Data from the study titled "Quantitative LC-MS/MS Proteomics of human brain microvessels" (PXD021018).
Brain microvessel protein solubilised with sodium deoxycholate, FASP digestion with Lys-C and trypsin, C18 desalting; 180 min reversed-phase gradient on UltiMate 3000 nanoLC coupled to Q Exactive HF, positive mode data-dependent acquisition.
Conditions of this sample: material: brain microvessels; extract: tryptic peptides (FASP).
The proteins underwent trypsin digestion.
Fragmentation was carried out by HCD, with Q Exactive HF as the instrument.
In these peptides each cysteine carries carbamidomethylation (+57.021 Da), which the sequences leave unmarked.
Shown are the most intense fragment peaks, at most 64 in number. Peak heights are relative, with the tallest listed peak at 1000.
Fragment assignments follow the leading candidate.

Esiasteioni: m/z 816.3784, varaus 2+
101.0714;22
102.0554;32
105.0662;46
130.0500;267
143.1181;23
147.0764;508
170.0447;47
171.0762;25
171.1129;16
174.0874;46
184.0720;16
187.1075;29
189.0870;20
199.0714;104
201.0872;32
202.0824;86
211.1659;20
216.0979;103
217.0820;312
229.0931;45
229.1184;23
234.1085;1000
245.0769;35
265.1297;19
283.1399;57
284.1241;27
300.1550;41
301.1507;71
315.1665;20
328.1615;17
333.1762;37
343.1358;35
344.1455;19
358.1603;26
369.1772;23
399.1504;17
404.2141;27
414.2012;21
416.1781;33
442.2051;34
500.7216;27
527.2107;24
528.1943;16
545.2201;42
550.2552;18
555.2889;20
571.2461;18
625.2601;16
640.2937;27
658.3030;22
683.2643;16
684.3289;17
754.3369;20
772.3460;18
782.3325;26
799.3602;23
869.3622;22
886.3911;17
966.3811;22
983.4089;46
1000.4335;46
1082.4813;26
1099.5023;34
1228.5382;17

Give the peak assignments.
147.0764 [y1 +Q], 234.1085 [y2 +S], 333.1762 [y3 +V], 404.2141 [y4 +A], 202.0824 [b2 +NS], 301.1507 [b3 +V], 416.1781 [b4 +D], 545.2201 [b5 +E], 658.3030 [b6 +L], 772.3460 [b7 +N], 886.3911 [b8 +N], 1000.4335 [b9 +N], 1099.5023 [b10 +V], 1228.5382 [b11 +E], 130.0500 [y1-NH3], 216.0979 [y2-H2O], 217.0820 [y2-NH3], 315.1665 [y3-H2O], 184.0720 [b2-H2O], 283.1399 [b3-H2O], 284.1241 [b3-NH3], 399.1504 [b4-NH3], 527.2107 [b5-H2O], 528.1943 [b5-NH3], 640.2937 [b6-H2O], 754.3369 [b7-H2O], 869.3622 [b8-NH3], 983.4089 [b9-NH3], 1082.4813 [b10-NH3], 174.0874 [a2], 143.1181 [int AV-CO], 171.1129 [int AV], 187.1075 [int SV], 201.0872 [int EA], 229.0931 [int NN], 229.1184 [int VE], 245.0769 [int DE], 300.1550 [int VEA], 328.1615 [int NNV], 343.1358 [int NNN], 344.1455 [int VDE], 358.1603 [int DEL], 414.2012 [int NVEA], 442.2051 [int NNNV], 101.0714 [Q immonium], 102.0554 [E immonium]

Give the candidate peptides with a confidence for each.
1. NSVDELNNNVEAVSQ (prob. 0.99)

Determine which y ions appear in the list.
y1, y2, y3 and y4.

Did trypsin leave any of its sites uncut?
No site was missed.